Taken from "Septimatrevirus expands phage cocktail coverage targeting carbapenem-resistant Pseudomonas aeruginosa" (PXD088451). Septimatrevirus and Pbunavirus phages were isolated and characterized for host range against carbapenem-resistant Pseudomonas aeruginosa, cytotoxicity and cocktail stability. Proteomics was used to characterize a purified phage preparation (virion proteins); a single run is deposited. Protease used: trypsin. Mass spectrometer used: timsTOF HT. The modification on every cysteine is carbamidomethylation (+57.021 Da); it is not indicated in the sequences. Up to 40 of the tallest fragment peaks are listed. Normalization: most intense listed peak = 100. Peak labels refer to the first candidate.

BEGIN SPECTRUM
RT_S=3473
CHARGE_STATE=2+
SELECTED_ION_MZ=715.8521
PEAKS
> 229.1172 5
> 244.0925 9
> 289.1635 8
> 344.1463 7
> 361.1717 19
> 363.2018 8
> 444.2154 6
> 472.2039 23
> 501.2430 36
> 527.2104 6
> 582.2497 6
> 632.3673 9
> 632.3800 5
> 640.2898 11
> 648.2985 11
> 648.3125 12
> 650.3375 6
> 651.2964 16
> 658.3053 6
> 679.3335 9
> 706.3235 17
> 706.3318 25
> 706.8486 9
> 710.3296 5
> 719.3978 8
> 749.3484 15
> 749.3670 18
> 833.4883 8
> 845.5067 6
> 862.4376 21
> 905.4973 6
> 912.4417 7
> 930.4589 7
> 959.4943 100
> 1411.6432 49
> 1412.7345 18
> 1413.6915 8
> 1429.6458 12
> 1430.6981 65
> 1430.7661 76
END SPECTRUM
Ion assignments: y8 at 959.4943; prec at 1430.6981; y4 at 501.2430; b4 at 472.2039; y7 at 862.4376; y6 at 749.3484; y5 at 648.3125; prec-H2O++ at 706.8486; y2 at 289.1635; b3 at 344.1463; b8-H2O at 912.4417; b8 at 930.4589; b2 at 229.1172
Peptide candidates:
- LDDQPLTFPDNR (confidence 0.99)
Monoisotopic mass: 1429.6838 Da | Mass error: +4.1 ppm | Cleavages seen: 8 of 11 | Stretches of unproven order: L1-D2, P9-D10, N11-R12